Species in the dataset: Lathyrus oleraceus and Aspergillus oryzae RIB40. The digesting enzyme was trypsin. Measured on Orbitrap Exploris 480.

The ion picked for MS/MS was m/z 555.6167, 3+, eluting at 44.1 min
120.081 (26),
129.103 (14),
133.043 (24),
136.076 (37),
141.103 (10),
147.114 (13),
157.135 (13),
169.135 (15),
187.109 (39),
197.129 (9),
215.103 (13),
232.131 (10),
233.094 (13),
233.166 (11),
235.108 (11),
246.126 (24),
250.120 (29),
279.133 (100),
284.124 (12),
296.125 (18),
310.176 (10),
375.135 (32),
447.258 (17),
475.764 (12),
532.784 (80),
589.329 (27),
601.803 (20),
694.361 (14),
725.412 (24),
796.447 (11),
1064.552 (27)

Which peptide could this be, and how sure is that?
DVC[+57.0215]IIGGGPAGTHAAIR 0.90

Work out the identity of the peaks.
Imm-C(cam) 133.043; a2 187.109; b2 215.103; b3 375.135; y9++ 447.258; y10++ 475.764; y12++ 532.784; y13++ 589.329; y7 725.412; y8 796.447; y12 1064.552

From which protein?
DNA, SC020 (AO090020000381, Q2U4D9, Aspergillus oryzae), residues 45 to 61.